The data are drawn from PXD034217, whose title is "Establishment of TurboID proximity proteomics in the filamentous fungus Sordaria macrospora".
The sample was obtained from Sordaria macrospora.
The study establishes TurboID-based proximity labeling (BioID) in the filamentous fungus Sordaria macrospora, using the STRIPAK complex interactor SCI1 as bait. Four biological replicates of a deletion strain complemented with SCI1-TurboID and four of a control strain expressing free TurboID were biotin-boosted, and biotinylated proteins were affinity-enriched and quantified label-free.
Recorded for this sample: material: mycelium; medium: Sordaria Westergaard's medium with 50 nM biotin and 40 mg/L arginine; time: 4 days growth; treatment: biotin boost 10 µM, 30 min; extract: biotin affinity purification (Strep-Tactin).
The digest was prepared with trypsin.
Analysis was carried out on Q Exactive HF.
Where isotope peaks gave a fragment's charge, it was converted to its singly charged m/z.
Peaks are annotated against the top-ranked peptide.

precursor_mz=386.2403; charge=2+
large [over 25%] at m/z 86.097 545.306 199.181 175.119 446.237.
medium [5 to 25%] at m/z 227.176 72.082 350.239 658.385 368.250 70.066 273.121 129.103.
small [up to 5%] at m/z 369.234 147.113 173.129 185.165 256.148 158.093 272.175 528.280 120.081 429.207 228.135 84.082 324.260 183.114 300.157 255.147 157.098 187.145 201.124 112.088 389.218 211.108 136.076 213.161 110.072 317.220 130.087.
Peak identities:
| m/z | ion |
|---|---|
| 86.097 | imm L/I |
| 545.306 | y5 |
| 199.181 | a2 |
| 175.119 | y1 |
| 446.237 | y4 |
| 227.176 | b2 |
| 72.082 | imm V |
| 658.385 | y6 |
| 273.121 | y2-NH3 |
| 129.103 | internal-VG-CO |
| 185.165 | internal-IV-CO |
| 158.093 | y1-NH3 |
| 528.280 | y5-NH3 |
| 429.207 | y4-NH3 |
| 157.098 | internal-VG |
| 112.088 | imm R-NH3 |
| 389.218 | y3 |
| 213.161 | internal-IV |
Proposed peptides:
  LIVGVDR 99%
Modified residues: none
Formula: C34H62N10O10
Calculated mass: 770.4650 Da
Matched intensity: 85%
Backbone bonds with an ion: 5 of 6
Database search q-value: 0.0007
From protein: Trehalose-6-phosphate synthase (SMACR_06043, A0A8S8ZHB7)
Neutral mass: 770.466 Da
Order not fixed by the main ion series: V5-D6